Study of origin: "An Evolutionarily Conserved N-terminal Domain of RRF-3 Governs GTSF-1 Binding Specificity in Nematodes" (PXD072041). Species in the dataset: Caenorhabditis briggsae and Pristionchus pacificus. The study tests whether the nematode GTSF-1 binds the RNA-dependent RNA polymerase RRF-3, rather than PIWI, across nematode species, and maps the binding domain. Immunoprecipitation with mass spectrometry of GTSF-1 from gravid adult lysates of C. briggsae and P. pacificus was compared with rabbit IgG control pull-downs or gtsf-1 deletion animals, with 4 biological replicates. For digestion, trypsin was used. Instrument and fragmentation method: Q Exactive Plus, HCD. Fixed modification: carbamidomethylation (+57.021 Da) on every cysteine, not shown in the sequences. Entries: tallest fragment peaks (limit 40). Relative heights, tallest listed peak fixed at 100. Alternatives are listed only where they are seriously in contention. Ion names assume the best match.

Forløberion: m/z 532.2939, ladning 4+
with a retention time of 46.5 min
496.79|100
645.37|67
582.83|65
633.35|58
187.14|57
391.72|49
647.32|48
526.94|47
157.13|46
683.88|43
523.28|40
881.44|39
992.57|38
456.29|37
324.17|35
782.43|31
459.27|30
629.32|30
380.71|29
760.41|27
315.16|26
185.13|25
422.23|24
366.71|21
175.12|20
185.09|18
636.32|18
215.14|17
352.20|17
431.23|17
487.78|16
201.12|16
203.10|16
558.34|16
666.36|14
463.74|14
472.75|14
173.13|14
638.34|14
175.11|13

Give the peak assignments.
175.12 (y1) | 459.27 (y4) | 558.34 (y5) | 645.37 (y6) | 782.43 (y7) | 391.72 (y7++) | 992.57 (y9) | 496.79 (y9++) | 582.83 (y11++) | 633.35 (y12++) | 683.88 (y13++) | 215.14 (b2) | 352.20 (b3) | 647.32 (b6) | 324.17 (b6++) | 760.41 (b7) | 380.71 (b7++) | 431.23 (b8++) | 487.78 (y9-H2O++) | 629.32 (b6-H2O) | 315.16 (b6-H2O++) | 422.23 (b8-H2O++) | 472.75 (b9-H2O++) | 523.28 (b10-H2O++) | 187.14 (a2) | 157.13 (int. AL-CO) | 175.11 (int. TT-CO) | 185.09 (int. TT-H2O) | 185.13 (int. AL) | 203.10 (int. TT)

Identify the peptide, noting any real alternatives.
{"TLHHSALTTTAPLHSVGVQR": "99%"}

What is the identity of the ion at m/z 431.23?
That peak, m/z 431.23, is b8++: the first 8 residues (TLHHSALT), charge 2+.

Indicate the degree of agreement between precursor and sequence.
The theoretical value, m/z 532.2921, yields a relative error of +3.4 ppm.

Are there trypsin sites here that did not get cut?
No missed sites.

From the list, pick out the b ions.
b2, b3, b6, b7 and b8.